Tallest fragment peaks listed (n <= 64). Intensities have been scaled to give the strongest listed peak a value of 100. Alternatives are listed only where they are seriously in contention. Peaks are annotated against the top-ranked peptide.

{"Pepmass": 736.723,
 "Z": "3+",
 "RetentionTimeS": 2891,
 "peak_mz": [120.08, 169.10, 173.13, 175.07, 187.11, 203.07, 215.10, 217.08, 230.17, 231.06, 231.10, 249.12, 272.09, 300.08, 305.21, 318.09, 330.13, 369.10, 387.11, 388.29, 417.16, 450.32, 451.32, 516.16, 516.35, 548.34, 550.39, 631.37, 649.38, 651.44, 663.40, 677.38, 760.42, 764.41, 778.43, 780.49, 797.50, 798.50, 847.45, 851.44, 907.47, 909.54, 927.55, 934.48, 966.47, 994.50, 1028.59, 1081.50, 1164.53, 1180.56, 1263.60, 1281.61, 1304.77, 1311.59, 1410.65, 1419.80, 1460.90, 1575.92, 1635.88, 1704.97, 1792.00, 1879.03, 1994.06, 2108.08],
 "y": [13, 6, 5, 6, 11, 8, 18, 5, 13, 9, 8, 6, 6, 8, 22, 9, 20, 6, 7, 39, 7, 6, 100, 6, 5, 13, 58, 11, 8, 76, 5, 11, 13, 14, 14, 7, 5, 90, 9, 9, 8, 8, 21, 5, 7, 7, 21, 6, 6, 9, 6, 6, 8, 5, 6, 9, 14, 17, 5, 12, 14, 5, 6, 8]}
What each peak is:
y1	451.32
y2	550.39
y3	651.44
y4	798.50
y5	927.55
y6	1028.59
y7	1460.90
y8	1575.92
y9	1704.97
y10	1792.00
y11	1879.03
y12	1994.06
b2	215.10
b3	330.13
b4	417.16
b8	1180.56
b9	1281.61
b10	1410.65
y4-H2O	780.49
y5-H2O	909.54
b9-H2O	1263.60
a2	187.11
int(SS)	175.07
int(DS)	203.07
int(SE)	217.08
int(DD)	231.06
int(TE)	231.10
int(FT)	249.12
int(DDS-H2O)	300.08
int(DDS)	318.09
int(DK[TMTpro])	548.34
int(DK[TMTpro]T-H2O)	631.37
int(DK[TMTpro]T)	649.38
int(K[TMTpro]TE)	663.40
int(EDK[TMTpro])	677.38
int(SEDK[TMTpro])	764.41
int(EDK[TMTpro]T)	778.43
Imm-F	120.08
tag ion	305.21
Match: VDDSSEDK[TMTpro]TEFTVK[TMTpro] - firm, 99%
PTMs: a TMTpro tag on K8 and a TMTpro tag on K14
Chemical formula: C83[13C]14H156N18[15N]4O35
Explained intensity: 77%
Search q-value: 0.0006
Protein match: Alanine--tRNA ligase, cytoplasmic (Aars1, P50475)
Position in protein: 551-564
Stretches of unproven order: V1-D2

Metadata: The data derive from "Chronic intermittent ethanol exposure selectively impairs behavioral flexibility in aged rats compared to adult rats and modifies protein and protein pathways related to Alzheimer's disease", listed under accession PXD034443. Source species: Rattus norvegicus. Experimental condition: material: hippocampus; time: young adult (8 weeks old at start); tmt mix: ethanol gavage and water gavage rats; fraction: 14. Cleaved with trypsin. MS instrument: Q Exactive HF.